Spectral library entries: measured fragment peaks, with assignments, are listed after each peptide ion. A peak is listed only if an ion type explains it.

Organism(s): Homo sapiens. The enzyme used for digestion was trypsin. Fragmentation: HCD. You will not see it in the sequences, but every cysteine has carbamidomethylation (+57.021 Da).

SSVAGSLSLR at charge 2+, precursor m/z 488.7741
1. 129.066 ... 321 [int. AG]
2. 143.118 ... 377 [int. VA-CO]
3. 147.077 ... 464 [a2]
4. 157.061 ... 228 [b2-H2O]
5. 171.113 ... 197 [int. VA]
6. 175.072 ... 1341 [b2]
7. 175.119 ... 801 [y1]
8. 228.135 ... 228 [int. VAG]
9. 246.143 ... 172 [a3]
10. 256.129 ... 2641 [b3-H2O]
11. 274.141 ... 1086 [b3]
12. 288.204 ... 266 [y2]
13. 345.180 ... 217 [b4]
14. 375.235 ... 417 [y3]
15. 575.352 ... 1027 [y5]
16. 632.373 ... 8310 [y6]
17. 685.398 ... 334 [y7-H2O]
18. 703.410 ... 9999 [y7]
19. 802.476 ... 1824 [y8]
Chance of being right: 99%

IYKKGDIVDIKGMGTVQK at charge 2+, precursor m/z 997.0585
1. 129.102 ... 9999 [y1-H2O]
2. 136.075 ... 1165 [imm Y]
3. 249.159 ... 2262 [a2]
4. 257.161 ... 749 [y2-H2O]
5. 257.197 ... 2080 [int. KK]
6. 258.144 ... 1614 [y2-NH3]
7. 275.170 ... 1132 [y2]
8. 277.154 ... 1222 [b2]
9. 292.165 ... 1688 [int. YK]
10. 374.243 ... 625 [y3]
11. 405.250 ... 575 [b3]
12. 481.278 ... 571 [y9++]
13. 532.310 ... 1525 [y5]
14. 533.344 ... 701 [b4]
15. 590.369 ... 831 [b5]
16. 702.367 ... 527 [y7-H2O]
17. 705.393 ... 1596 [b6]
18. 720.371 ... 2734 [y7]
19. 785.945 ... 490 [y15-H2O++]
20. 794.939 ... 2393 [y15++]
21. 810.437 ... 1318 [b15++]
22. 818.482 ... 1136 [b7]
23. 848.460 ... 1501 [y8]
24. 850.976 ... 321 [b16-H2O++]
25. 858.986 ... 2857 [y16++]
26. 917.548 ... 1303 [b8]
27. 924.003 ... 1080 [b17++]
28. 940.524 ... 584 [y17++]
29. 941.023 ... 752 [y17++ iso1]
30. 961.552 ... 2472 [y9]
31. 988.059 ... 1485 [parent-H2O++]
32. 1032.575 ... 1744 [b9]
33. 1076.578 ... 2015 [y10]
34. 1145.656 ... 751 [b10]
35. 1175.642 ... 1556 [y11]
36. 1273.760 ... 785 [b11]
37. 1288.727 ... 1436 [y12]
38. 1403.751 ... 505 [y13]
39. 1442.774 ... 565 [y14-H2O]
40. 1460.779 ... 3279 [y14]
41. 1588.869 ... 1362 [y15]
42. 1718.940 ... 323 [b16]
Chance of being right: 99%

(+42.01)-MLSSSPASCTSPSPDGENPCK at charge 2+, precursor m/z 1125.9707
1. 287.143 ... 5203 [b2]
2. 307.146 ... 727 [y2]
3. 356.164 ... 1075 [b3-H2O]
4. 374.175 ... 3589 [b3]
5. 404.195 ... 4622 [y3]
6. 443.197 ... 3179 [b4-H2O]
7. 518.243 ... 2706 [y4]
8. 530.230 ... 3647 [b5-H2O]
9. 548.241 ... 800 [b5]
10. 704.308 ... 2533 [y6]
11. 716.333 ... 557 [b7]
12. 843.361 ... 871 [y16-H2O++]
13. 852.354 ... 5143 [y16++]
14. 895.872 ... 655 [y17++]
15. 916.389 ... 5482 [y8]
16. 1100.469 ... 9999 [y10]
17. 1187.499 ... 4190 [y11]
18. 1288.543 ... 1722 [y12]
19. 1535.586 ... 822 [y14]
20. 1703.715 ... 2271 [y16]
Chance of being right: 99%